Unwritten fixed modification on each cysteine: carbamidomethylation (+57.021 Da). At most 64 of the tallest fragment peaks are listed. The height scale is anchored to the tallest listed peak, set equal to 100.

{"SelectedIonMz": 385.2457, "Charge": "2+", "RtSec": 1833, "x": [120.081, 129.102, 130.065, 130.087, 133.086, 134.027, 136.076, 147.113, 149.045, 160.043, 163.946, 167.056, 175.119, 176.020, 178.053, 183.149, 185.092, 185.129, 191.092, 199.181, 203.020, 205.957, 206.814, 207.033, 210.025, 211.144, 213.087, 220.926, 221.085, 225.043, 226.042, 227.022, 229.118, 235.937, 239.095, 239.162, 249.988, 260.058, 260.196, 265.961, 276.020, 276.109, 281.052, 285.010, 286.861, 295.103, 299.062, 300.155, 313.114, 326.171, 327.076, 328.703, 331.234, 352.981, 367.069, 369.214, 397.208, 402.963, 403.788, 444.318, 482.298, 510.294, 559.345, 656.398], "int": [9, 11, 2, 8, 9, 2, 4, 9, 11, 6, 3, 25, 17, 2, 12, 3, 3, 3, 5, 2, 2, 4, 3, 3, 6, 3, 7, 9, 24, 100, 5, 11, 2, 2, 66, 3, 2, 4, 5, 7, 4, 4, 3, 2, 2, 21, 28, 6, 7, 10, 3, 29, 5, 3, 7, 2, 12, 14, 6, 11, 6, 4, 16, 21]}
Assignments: 129.102: y1-H2O, 130.087: y1-NH3, 147.113: y1, 183.149: a2, 211.144: b2, 260.196: y2, 326.171: b3, 328.703: y6++, 331.234: y3, 444.318: y4, 482.298: a5, 510.294: b5, 559.345: y5, 656.398: y6
ID: LPDLALK
Certainty: very high
Chemical formula: C36H64N8O10
Monoisotopic mass: 768.4745 Da
Precursor error: +3.0 ppm
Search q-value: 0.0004
Taxon: Homo sapiens
Measured neutral mass: 768.477 Da
Order not fixed by the main ion series: none

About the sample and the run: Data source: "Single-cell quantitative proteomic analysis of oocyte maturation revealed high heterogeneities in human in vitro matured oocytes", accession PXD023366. Sample: Homo sapiens. Experimental condition: material: oocyte (single cell); time: metaphase II; treatment: in vivo maturation. The digesting enzyme was trypsin. Instrument: Q Exactive HF (fragmentation by HCD).